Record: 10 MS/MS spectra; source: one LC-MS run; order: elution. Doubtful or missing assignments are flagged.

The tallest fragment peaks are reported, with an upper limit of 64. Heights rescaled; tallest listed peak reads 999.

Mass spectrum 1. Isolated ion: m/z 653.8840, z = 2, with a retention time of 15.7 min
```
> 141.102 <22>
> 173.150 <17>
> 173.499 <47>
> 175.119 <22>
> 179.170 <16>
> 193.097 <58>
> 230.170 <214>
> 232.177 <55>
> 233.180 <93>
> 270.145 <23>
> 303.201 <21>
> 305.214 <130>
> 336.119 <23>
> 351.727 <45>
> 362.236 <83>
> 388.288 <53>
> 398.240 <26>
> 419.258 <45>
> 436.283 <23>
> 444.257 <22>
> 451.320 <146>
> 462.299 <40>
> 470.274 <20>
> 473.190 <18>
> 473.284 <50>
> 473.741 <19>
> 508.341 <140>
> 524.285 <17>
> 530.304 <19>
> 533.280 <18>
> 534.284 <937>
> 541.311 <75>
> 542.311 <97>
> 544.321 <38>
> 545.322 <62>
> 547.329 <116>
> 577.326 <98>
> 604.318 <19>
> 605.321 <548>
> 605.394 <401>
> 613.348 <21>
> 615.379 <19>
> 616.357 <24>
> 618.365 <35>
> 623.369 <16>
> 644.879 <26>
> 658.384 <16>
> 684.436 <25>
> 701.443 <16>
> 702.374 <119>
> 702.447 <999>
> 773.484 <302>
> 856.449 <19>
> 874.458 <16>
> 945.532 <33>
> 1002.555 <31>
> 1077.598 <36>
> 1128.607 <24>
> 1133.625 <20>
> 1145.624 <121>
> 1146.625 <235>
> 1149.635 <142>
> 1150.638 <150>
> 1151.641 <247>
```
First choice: (tmtpro)-GDGAPPGK(tmtpro)
Confidence: 45%
Could also be: (tmtpro)-GDAGPPGK(tmtpro) (30%)
These differ by one swap of neighbours.
Measured neutral mass: 1305.753 Da
Explained peaks (first sequence):
mz,ion
305.21,tag ion
351.73,y4^2
362.24,b1
451.32,y1
508.34,y2
534.28,b3
577.33,a4
605.32,b4
605.39,y3
644.88,p-H2O^2
684.44,y4-H2O
702.37,b5
702.45,y4
773.48,y5
856.45,b7
945.53,y7

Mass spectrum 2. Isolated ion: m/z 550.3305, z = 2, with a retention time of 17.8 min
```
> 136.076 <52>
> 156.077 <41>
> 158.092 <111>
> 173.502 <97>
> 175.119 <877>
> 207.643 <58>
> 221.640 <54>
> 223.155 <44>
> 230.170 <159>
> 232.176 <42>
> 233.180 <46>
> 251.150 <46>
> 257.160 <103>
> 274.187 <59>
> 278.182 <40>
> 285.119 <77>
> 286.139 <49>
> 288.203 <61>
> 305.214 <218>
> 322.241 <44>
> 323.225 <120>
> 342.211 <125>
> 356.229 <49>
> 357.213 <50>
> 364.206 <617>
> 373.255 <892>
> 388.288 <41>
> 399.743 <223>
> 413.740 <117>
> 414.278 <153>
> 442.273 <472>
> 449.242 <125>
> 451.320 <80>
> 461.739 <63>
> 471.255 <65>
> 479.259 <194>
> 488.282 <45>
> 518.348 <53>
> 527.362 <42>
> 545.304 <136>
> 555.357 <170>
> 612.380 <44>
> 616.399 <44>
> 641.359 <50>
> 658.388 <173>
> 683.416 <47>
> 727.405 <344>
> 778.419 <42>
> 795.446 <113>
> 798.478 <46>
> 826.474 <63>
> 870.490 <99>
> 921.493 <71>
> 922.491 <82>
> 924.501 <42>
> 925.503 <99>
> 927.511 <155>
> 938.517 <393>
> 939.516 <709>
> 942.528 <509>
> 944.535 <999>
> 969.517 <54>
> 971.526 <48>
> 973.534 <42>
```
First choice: (tmtpro)-HIGDVVR
Confidence: 85%
Share of listed intensity explained: 47%
Organism: Rattus norvegicus
Measured neutral mass: 1098.646 Da
Explained peaks:
mz,ion
158.09,y1-NH3
175.12,y1
257.16,y2-NH3
274.19,y2
286.14,internal-IGD
305.21,tag ion
356.23,y3-NH3
364.21,b4^2
373.26,y3
413.74,b5^2
414.28,a1
442.27,b1
471.26,y4-NH3
488.28,y4
527.36,a2
545.30,y5
555.36,b2
612.38,b3
641.36,y6-NH3
658.39,y6
727.41,b4
798.48,a5
826.47,b5

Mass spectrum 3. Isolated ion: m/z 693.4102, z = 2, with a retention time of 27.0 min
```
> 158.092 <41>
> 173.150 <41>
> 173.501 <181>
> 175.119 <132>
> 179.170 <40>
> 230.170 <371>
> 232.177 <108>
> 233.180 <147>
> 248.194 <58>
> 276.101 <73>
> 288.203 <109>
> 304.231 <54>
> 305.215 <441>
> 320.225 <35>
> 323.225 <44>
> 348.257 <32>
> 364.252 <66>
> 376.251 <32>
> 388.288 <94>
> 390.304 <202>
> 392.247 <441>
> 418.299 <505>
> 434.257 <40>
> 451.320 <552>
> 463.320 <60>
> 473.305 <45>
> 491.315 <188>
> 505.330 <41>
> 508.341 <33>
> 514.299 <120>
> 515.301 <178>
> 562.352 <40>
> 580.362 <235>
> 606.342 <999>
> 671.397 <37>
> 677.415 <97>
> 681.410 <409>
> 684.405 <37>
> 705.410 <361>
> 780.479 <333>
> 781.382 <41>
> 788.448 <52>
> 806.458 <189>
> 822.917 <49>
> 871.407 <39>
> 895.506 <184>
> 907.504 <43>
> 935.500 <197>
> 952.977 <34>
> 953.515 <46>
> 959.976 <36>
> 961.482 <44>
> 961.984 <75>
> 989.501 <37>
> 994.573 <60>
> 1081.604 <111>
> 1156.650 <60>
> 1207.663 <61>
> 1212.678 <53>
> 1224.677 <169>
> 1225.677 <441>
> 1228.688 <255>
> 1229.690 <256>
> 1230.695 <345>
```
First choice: (tmtpro)-SVDVTEK(tmtpro)
Confidence: 90%
Share of listed intensity explained: 51%
Measured neutral mass: 1384.806 Da
Explained peaks:
mz,ion
305.22,tag ion
364.25,a1
392.25,b1
451.32,y1
463.32,a2
473.31,b2-H2O
491.32,b2
562.35,y2-H2O
580.36,y2
606.34,b3
677.42,a4
681.41,y3
684.41,p-H2O^2
705.41,b4
780.48,y4
788.45,b5-H2O
806.46,b5
895.51,y5
907.50,a6
935.50,b6
994.57,y6

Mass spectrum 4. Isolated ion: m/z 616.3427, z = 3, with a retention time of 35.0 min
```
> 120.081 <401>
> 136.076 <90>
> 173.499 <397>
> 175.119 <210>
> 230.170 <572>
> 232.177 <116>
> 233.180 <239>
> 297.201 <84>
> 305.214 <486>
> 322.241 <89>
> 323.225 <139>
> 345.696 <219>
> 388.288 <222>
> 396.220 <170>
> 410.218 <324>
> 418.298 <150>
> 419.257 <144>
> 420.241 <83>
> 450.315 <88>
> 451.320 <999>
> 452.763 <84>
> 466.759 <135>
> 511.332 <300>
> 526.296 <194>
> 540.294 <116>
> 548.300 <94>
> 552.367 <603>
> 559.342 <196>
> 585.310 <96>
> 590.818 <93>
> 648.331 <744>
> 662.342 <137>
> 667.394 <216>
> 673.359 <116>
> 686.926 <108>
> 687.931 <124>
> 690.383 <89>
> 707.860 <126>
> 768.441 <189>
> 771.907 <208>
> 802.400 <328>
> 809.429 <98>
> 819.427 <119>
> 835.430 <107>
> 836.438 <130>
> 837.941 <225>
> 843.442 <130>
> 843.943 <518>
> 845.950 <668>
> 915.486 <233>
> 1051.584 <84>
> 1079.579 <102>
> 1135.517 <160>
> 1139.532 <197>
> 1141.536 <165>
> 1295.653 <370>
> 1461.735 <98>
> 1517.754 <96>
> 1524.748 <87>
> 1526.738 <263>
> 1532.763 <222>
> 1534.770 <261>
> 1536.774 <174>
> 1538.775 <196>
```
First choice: unidentified
Measured neutral mass: 1846.006 Da

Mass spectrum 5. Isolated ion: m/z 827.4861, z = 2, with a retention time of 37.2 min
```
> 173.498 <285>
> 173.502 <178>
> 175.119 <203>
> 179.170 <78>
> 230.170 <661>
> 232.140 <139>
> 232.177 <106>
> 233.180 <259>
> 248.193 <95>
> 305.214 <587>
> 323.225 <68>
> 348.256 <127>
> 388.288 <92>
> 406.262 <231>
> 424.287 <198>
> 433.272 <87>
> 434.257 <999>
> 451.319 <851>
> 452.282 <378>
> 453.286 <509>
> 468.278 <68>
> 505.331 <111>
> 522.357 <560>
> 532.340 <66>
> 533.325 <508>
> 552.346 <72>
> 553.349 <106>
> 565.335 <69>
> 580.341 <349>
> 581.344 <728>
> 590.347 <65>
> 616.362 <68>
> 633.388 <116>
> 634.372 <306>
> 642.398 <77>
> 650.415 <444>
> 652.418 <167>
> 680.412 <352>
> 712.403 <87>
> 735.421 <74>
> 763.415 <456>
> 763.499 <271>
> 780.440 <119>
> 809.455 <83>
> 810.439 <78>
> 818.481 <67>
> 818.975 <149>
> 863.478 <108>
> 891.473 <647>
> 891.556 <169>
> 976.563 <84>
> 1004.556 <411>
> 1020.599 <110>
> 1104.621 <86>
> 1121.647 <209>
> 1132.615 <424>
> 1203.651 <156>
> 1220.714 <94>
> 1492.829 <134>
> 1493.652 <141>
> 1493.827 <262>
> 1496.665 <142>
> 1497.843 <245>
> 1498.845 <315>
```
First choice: (tmtpro)-EVTEQLQAK(tmtpro)
Confidence: 98%
Share of listed intensity explained: 54%
Organism: Rattus norvegicus
Measured neutral mass: 1652.958 Da
Explained peaks:
mz,ion
305.21,tag ion
406.26,a1
434.26,b1
451.32,y1
505.33,a2
522.36,y2
533.33,b2
616.36,b3-H2O
633.39,y3-NH3
634.37,b3
650.42,y3
735.42,a4
763.42,b4
763.50,y4
818.48,p-H2O^2
818.98,p-NH3^2
863.48,a5
891.47,b5
891.56,y5
976.56,a6
1004.56,b6
1020.60,y6
1104.62,y7-NH3
1121.65,y7
1132.62,b7
1203.65,b8
1220.71,y8

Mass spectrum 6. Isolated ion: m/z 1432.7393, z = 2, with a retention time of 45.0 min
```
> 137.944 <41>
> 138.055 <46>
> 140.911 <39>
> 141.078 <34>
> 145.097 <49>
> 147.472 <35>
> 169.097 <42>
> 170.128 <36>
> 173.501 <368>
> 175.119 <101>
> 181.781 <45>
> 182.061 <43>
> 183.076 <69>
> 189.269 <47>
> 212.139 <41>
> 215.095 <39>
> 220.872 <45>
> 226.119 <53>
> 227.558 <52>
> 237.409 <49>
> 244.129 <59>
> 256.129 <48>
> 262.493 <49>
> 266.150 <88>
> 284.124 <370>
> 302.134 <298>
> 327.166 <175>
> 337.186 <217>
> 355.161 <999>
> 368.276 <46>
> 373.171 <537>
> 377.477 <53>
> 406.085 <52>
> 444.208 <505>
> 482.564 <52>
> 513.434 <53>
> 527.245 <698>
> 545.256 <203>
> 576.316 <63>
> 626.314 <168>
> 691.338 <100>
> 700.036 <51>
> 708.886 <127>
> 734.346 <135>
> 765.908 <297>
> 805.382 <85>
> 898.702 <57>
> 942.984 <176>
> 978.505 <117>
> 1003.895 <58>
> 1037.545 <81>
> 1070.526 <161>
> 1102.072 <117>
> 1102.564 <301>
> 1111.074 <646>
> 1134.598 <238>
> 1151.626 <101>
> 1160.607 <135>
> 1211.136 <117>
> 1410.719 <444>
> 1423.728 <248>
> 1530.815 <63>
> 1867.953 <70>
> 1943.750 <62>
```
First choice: (ac)-SATAATVPPAAPAGEGGPPAPPPNLTSNRR
Confidence: 90%
Share of listed intensity explained: 71%
Organism: Rattus norvegicus
Measured neutral mass: 2863.464 Da
Explained peaks:
mz,ion
169.10,internal-PA
175.12,y1
183.08,b2-H2O
226.12,internal-PAG
244.13,internal-ATA
266.15,internal-PPA
284.12,b3-H2O
302.13,b3
337.19,internal-PPAA
355.16,b4-H2O
373.17,b4
444.21,b5
527.25,b6-H2O
545.26,b6
626.31,b7-H2O
765.91,y15^2
942.98,y19^2
978.51,y20^2
1037.55,y9-NH3
1102.07,y23-H2O^2
1102.56,y23-NH3^2
1111.07,y23^2
1134.60,y10-NH3
1151.63,y10
1160.61,y24^2
1211.14,y25^2
1423.73,p-H2O^2
1530.82,y15
1867.95,y19-NH3

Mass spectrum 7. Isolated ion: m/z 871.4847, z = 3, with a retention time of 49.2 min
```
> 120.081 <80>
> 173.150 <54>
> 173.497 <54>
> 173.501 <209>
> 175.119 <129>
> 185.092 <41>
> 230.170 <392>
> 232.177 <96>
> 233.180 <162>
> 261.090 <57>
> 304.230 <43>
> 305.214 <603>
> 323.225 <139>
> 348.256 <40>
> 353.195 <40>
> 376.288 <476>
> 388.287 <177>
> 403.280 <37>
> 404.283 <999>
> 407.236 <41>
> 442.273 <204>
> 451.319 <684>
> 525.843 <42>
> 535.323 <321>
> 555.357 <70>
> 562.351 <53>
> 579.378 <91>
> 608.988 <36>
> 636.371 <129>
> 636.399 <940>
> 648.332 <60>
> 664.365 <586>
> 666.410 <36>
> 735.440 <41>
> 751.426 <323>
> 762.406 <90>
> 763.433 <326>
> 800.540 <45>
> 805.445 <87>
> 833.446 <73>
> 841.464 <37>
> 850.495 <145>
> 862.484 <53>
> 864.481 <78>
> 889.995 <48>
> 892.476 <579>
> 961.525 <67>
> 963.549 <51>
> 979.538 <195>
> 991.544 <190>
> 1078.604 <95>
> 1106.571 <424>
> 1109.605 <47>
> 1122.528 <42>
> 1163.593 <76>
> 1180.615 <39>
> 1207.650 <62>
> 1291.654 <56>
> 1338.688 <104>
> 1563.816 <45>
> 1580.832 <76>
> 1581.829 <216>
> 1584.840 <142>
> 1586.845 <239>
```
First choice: (tmtpro)-HLFNYVHSNFIRNSQK(tmtpro)
Confidence: 90%
Share of listed intensity explained: 22%
Organism: Rattus norvegicus
Measured neutral mass: 2611.432 Da
Explained peaks:
mz,ion
120.08,imm. F
305.21,tag ion
442.27,b1
451.32,y1
555.36,b2
562.35,y2-NH3
579.38,y2
666.41,y3
763.43,y4-NH3
961.53,b5-H2O
979.54,b5
1078.60,b6

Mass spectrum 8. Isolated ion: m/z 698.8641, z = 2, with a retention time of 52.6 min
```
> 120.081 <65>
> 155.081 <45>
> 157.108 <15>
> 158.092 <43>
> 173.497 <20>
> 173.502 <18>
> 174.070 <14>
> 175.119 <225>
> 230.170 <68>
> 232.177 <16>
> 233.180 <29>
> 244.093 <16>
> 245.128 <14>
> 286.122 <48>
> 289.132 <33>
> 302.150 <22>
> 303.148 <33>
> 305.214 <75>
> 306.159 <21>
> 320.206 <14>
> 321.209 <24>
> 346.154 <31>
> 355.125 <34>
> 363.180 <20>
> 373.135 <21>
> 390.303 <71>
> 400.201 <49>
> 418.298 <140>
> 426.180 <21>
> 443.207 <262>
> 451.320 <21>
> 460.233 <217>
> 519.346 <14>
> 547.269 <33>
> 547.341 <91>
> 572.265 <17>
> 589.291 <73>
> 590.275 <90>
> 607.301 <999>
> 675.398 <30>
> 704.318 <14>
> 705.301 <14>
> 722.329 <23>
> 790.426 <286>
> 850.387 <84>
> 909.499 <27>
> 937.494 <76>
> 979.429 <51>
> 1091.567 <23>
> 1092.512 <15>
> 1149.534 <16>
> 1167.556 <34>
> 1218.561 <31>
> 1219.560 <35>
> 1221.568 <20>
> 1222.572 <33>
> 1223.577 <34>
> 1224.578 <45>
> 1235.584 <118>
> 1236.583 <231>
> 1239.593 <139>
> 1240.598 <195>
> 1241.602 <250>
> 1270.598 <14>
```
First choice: (tmtpro)-LEQDM(ox)ERR
Confidence: 50%
Measured neutral mass: 1395.714 Da
Explained peaks:
mz,ion
157.11,y1-H2O
158.09,y1-NH3
175.12,y1
244.09,internal-QD
305.21,tag ion
355.13,internal-EQD-H2O
373.14,internal-EQD
390.30,a1
418.30,b1
519.35,a2
547.34,b2
589.29,y4-H2O
590.28,y4-NH3
607.30,y4
675.40,b3
704.32,y5-H2O
705.30,y5-NH3
722.33,y5
790.43,b4
850.39,y6
979.43,y7

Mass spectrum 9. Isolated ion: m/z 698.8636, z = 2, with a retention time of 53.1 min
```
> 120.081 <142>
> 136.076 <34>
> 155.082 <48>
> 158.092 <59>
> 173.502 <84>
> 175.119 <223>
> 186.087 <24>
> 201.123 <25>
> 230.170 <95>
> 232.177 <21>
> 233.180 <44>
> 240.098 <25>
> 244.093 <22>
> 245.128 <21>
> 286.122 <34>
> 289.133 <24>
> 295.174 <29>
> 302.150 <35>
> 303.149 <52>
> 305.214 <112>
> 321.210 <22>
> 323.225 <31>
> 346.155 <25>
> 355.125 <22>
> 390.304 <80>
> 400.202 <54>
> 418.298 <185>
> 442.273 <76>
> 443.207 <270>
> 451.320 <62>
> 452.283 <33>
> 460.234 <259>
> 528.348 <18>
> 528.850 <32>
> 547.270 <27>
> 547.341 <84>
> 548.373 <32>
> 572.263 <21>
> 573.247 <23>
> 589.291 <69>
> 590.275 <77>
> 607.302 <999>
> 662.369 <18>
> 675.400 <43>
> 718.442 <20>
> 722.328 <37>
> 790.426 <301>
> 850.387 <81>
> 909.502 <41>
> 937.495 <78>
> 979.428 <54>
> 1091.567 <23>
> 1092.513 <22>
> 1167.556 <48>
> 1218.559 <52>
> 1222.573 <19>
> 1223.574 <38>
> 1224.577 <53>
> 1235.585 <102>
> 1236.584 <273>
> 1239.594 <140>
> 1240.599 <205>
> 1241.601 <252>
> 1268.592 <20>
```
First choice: (tmtpro)-LEQDM(ox)ERR
Confidence: 50%
Measured neutral mass: 1395.713 Da
Explained peaks:
mz,ion
158.09,y1-NH3
175.12,y1
244.09,internal-QD
305.21,tag ion
390.30,a1
418.30,b1
547.34,b2
589.29,y4-H2O
590.28,y4-NH3
607.30,y4
675.40,b3
722.33,y5
790.43,b4
850.39,y6
979.43,y7

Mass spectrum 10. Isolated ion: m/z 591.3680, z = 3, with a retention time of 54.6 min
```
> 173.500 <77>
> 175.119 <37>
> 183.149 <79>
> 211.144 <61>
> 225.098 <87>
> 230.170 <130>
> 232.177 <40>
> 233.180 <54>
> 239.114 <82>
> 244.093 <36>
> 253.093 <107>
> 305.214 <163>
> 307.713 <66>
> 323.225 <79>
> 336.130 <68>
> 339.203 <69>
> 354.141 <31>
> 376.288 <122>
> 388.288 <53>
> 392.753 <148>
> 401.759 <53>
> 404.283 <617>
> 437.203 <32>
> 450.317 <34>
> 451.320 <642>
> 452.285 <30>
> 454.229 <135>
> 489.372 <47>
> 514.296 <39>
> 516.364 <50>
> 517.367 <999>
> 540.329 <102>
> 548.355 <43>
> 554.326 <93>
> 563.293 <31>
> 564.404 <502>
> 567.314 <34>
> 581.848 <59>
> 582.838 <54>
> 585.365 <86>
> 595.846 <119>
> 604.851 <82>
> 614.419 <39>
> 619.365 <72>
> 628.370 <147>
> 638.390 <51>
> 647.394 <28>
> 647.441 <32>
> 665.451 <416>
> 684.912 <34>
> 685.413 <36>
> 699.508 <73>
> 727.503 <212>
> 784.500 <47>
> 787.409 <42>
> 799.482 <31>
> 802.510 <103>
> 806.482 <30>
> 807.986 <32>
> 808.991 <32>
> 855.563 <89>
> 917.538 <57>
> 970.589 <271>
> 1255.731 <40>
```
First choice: (tmtpro)-FAVTRDLTLK(tmtpro)
Confidence: 20%
Could also be: (tmtpro)-VIPLTTFTSGK(tmtpro) (5%)
Another sequence also explains some of the peaks.
Measured neutral mass: 1771.082 Da
Explained peaks (first sequence):
mz,ion
305.21,tag ion
451.32,y1
452.29,b1
554.33,b7^2
564.40,y2
585.37,p-H2O^3
595.85,b8-H2O^2
604.85,b8^2
647.44,y3-H2O
665.45,y3

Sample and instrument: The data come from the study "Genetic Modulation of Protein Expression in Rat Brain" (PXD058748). The biological material was derived from Rattus norvegicus. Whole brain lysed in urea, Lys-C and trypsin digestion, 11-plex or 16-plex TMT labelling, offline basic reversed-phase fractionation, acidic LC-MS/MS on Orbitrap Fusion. Experimental condition: material: whole brain. Digestion enzyme: trypsin. Note that the data were acquired on Orbitrap Fusion with HCD fragmentation.